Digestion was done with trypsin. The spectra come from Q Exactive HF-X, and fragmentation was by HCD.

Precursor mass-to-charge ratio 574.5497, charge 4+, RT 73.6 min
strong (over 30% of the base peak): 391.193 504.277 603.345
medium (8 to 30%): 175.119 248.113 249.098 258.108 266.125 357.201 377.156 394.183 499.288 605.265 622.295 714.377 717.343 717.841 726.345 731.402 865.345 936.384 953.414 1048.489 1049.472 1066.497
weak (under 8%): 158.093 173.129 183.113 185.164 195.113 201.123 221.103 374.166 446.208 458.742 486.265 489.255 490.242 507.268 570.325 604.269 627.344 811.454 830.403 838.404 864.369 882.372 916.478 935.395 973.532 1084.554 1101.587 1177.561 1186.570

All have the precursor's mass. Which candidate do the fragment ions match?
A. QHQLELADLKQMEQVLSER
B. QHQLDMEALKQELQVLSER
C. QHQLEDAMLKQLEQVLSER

B fits best. Ion types: b and y; matched: 8 for A, 15 for B and 12 for C.

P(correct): 99%
Peak annotations:
504.277	y4
603.345	y5
391.193	y3
731.402	y6
175.119	y1
605.265	b5-17
714.377	y6-17
717.841	b12-17^2
249.098	b2-17
1066.497	b9
377.156	b3-17
936.384	b8-17
622.295	b5
266.125	b2
726.345	b12^2
1049.472	b9-17
499.288	int. LKQE
258.108	int. QE
717.343	b12-18^2
865.345	b7-17
953.414	b8
357.201	y6-18^2
248.113	b2-18
394.183	b3
1048.489	b9-18
374.166	y3-17
490.242	b4-17
882.372	b7
183.113	int. LS-18
201.123	int. LS
1101.587	y9
507.268	b4
864.369	b7-18
973.532	y8
1084.554	y9-17
935.395	b8-18
486.265	y4-18
838.404	b14-17^2
173.129	int. LS-28
489.255	b4-18
158.093	y1-17
1177.561	b10-17